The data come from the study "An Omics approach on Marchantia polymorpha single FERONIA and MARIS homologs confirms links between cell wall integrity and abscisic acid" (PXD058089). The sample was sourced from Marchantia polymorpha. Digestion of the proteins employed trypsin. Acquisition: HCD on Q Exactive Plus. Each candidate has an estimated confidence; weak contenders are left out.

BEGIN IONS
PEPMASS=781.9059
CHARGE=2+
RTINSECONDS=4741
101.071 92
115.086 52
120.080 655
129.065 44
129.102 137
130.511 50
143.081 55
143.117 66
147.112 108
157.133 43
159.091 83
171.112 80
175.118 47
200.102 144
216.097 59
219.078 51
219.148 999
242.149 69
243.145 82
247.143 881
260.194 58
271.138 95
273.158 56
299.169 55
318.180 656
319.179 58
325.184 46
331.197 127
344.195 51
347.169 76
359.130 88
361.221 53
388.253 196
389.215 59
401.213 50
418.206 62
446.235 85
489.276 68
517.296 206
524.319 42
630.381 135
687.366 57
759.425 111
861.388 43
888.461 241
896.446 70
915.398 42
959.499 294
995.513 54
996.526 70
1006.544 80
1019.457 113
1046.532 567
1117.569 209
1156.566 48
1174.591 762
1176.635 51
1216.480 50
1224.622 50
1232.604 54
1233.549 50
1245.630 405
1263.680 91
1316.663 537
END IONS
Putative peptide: FVAAGASAEEIEGALK
Match probability: 0.99
Modified residues: none
Molecular formula: C69H111N17O24
Share of listed intensity explained: 75%
Bond coverage: 12 of 15
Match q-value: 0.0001
Stretches of unproven order: F1-V2, A6-S7, G13-A14
Ion assignments:
ion	m/z
y(1)	147.112
y(2)	260.194
y(4)	388.253
y(5)	517.296
y(6)	630.381
y(7)	759.425
y(8)	888.461
y(9)	959.499
y(11)	1117.569
y(12)	1174.591
y(13)	1245.630
y(14)	1316.663
b(2)	247.143
b(3)	318.180
b(4)	389.215
b(5)	446.235
y(1)-H2O	129.102
y(12)-H2O	1156.566
a(2)	219.148
a(4)	361.221
internal AG-CO	101.071
internal AA-CO	115.086
internal AG	129.065
internal AA	143.081
internal VA-CO	143.117
internal VA	171.112
internal AAG	200.102
internal GAS	216.097
internal VAA	242.149
internal AAGA	271.138
internal VAAG	299.169
Imm-F	120.080